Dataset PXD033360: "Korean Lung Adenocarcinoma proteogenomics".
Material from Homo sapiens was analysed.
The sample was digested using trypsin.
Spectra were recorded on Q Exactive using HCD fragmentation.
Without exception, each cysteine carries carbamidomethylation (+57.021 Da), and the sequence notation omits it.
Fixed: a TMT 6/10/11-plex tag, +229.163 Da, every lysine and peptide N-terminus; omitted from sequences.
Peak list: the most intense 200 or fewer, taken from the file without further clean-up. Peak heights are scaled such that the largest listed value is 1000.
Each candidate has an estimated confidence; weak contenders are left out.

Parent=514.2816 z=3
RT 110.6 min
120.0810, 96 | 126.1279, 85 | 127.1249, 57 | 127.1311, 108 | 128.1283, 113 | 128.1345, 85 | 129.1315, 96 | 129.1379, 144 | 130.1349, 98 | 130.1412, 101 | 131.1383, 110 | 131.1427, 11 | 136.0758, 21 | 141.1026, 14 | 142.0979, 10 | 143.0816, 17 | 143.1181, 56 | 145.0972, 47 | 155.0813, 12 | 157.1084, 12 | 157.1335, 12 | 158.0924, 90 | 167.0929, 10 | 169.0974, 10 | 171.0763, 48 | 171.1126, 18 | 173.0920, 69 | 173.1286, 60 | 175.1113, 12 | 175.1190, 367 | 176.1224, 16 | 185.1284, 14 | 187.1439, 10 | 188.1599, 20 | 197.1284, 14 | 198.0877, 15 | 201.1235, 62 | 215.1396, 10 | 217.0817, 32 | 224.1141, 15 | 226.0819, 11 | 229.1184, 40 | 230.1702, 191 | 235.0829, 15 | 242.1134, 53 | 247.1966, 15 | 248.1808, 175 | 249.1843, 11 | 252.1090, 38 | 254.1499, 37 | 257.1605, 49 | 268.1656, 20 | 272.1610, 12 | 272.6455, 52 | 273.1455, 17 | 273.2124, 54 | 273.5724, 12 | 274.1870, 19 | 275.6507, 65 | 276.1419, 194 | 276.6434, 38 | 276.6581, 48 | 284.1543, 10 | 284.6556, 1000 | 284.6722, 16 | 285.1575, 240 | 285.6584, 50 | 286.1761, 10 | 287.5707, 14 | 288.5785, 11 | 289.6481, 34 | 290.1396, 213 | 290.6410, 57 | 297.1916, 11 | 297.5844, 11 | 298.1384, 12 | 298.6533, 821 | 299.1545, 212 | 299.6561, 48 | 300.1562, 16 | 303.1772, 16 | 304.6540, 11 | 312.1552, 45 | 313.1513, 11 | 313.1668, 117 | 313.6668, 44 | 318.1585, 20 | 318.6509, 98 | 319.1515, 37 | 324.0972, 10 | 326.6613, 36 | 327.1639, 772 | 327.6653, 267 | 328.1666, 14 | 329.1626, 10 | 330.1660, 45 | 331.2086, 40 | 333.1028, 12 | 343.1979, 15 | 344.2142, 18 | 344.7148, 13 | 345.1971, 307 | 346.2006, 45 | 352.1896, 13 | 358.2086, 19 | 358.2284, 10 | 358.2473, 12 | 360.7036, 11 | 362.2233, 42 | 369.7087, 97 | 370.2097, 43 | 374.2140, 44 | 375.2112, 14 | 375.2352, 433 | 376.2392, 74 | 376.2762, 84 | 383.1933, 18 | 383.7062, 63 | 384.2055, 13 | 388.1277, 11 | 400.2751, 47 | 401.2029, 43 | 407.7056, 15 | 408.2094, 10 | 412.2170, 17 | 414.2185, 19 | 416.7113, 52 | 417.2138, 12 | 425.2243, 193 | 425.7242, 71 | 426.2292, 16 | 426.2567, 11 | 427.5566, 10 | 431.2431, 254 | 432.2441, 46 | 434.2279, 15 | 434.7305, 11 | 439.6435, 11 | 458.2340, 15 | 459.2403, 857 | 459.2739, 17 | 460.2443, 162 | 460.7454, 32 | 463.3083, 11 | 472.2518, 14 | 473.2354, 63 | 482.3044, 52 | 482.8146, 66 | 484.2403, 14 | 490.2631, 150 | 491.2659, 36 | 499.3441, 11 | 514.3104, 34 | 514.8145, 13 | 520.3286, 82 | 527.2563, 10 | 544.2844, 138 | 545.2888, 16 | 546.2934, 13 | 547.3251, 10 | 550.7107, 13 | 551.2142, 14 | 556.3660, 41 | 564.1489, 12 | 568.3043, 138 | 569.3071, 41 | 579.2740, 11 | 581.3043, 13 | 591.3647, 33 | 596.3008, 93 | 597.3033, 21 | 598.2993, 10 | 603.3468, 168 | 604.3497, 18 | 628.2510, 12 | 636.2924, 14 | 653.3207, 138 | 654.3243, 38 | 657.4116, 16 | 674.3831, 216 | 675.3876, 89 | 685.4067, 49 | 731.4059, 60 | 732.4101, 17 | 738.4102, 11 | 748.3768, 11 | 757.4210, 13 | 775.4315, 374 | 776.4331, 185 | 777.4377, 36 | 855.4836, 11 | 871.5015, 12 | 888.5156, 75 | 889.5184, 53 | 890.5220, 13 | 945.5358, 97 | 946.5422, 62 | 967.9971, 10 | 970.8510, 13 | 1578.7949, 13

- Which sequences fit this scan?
  #1 DNHGLTALDTVR, probability 0.99

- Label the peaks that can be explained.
    126.1279 reporter ion
  127.1249 reporter ion
  127.1311 reporter ion
  128.1283 reporter ion
  128.1345 reporter ion
  129.1315 reporter ion
  129.1379 reporter ion
  130.1349 reporter ion
  130.1412 reporter ion
  131.1383 reporter ion
  131.1427 reporter ion
  143.1181 int. GL-CO
  145.0972 int. TA-CO
  155.0813 int. TA-H2O
  157.1084 y1-H2O
  157.1335 int. AL-CO
  158.0924 y1-NH3
  171.1126 int. GL
  173.0920 int. TA
  173.1286 int. TV-CO
  175.1190 y1
  176.1224 y1 13C
  185.1284 int. AL
  187.1439 int. LT-CO
  197.1284 int. LT-H2O
  201.1235 int. TV
  215.1396 int. LT
  217.0817 int. DT
  224.1141 int. NH-CO
  229.1184 int. LD
  230.1702 intact tag
  252.1090 int. NH
  254.1499 int. GLT-H2O
  257.1605 y2-NH3
  268.1656 int. LTA-H2O
  272.1610 int. GLT
  274.1870 y2
  286.1761 int. LTA
  289.6481 b3-H2O²⁺
  290.1396 b3-NH3²⁺
  290.6410 b3-NH3²⁺ 13C
  298.6533 b3²⁺
  299.1545 b3²⁺ 13C
  299.6561 b3²⁺ 13C2
  300.1562 int. ALD
  312.1552 int. LDT-H2O
  318.1585 b4-H2O²⁺
  318.6509 b4-NH3²⁺
  319.1515 b4-NH3²⁺ 13C
  327.1639 b4²⁺
  327.6653 b4²⁺ 13C
  328.1666 b4²⁺ 13C2
  330.1660 int. LDT
  343.1979 int. GLTA
  345.1971 b1
  346.2006 b1 13C
  358.2086 y3-NH3
  375.2352 y3
  376.2392 y3 13C
  383.7062 b5²⁺
  384.2055 b5²⁺ 13C
  401.2029 int. TALD
  425.2243 b6-H2O²⁺
  425.7242 b6-H2O²⁺ 13C
  426.2292 b6-H2O²⁺ 13C2
  431.2431 a2
  432.2441 a2 13C
  434.2279 b6²⁺
  434.7305 b6²⁺ 13C
  459.2403 b2
  460.2443 b2 13C
  472.2518 y4-H2O
  473.2354 y4-NH3
  490.2631 y4
  491.2659 y4 13C
  568.3043 a3
  569.3071 a3 13C
  579.2740 b3-NH3
  596.3008 b3
  597.3033 b3 13C
  603.3468 y5
  604.3497 y5 13C
  636.2924 b4-NH3
  653.3207 b4
  654.3243 b4 13C
  674.3831 y6
  675.3876 y6 13C
  757.4210 y7-H2O
  775.4315 y7
  776.4331 y7 13C
  777.4377 y7 13C2
  888.5156 y8
  889.5184 y8 13C
  890.5220 y8 13C2
  945.5358 y9
  946.5422 y9 13C

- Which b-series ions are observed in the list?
  b1, b2, b3, b4, b5 and b6.